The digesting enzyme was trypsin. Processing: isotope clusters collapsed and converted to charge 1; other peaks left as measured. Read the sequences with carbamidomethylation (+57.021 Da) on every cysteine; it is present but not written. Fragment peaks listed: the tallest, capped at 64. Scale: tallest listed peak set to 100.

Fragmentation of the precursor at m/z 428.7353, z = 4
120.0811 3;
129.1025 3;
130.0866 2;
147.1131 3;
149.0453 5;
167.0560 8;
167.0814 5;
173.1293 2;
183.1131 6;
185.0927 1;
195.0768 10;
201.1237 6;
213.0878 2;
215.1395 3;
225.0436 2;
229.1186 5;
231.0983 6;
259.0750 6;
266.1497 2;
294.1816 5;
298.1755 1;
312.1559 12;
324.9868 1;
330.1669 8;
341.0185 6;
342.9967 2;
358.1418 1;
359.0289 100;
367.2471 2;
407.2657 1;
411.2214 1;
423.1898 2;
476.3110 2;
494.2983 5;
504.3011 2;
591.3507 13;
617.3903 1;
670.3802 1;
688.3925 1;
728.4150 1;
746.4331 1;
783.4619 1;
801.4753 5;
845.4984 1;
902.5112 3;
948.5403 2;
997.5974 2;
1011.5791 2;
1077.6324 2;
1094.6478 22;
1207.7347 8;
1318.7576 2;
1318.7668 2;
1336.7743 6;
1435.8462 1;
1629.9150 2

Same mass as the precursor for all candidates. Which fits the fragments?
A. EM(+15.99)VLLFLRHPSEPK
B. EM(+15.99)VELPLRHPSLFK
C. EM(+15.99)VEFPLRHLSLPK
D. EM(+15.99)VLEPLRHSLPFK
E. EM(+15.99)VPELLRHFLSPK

Answer: B (EM(+15.99)VELPLRHPSLFK).

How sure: very strong
Annotation: 147.1131 = y1, 294.1816 = y2, 407.2657 = y3, 494.2983 = y4, 591.3507 = y5, 728.4150 = y6, 997.5974 = y8, 1094.6478 = y9, 1207.7347 = y10, 1336.7743 = y11, 1435.8462 = y12, 129.1025 = y1-H2O, 130.0866 = y1-NH3, 1077.6324 = y9-NH3, 1318.7668 = y11-H2O, 213.0878 = b2-CH4SO, 259.0750 = b2-H2O, 312.1559 = b3-CH4SO, 358.1418 = b3-H2O, 298.1755 = int(PSL), 367.2471 = int(PLR), 504.3011 = int(PLRH), 688.3925 = int(PLRHPS), 120.0811 = immonium F